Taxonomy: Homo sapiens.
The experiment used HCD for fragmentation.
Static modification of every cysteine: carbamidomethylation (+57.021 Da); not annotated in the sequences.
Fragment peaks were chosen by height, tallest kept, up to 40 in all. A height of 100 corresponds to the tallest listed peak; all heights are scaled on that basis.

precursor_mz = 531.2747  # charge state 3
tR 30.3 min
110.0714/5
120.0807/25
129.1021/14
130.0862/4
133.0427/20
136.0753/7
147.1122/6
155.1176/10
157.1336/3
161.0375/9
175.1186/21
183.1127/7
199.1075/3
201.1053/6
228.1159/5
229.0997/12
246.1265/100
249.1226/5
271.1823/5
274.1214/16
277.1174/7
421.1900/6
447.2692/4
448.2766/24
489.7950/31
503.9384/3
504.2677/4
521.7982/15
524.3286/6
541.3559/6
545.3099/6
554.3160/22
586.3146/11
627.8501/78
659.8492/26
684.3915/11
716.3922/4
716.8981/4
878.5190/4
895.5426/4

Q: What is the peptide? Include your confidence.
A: CLFEM[Oxidation]PTGVPLRR
Confidence: very strong
Competing matches: none close

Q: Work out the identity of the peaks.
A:
120.0807 → Imm-F
133.0427 → a1
175.1186 → y1
199.1075 → internal PT
246.1265 → a2
249.1226 → internal FE-28
271.1823 → y4^2+
274.1214 → b2
277.1174 → internal FE
421.1900 → b3
448.2766 → y8^2+
489.7950 → y9-64^2+
521.7982 → y9^2+
524.3286 → y4-17
541.3559 → y4
554.3160 → y10-64^2+
586.3146 → y10^2+
627.8501 → y11-64^2+
659.8492 → y11^2+
684.3915 → y12-64^2+
716.3922 → y12^2+
716.8981 → y12^2+ isotope
878.5190 → y8-17
895.5426 → y8

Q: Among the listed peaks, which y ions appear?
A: y1, y4, y8, y9, y10, y11 and y12.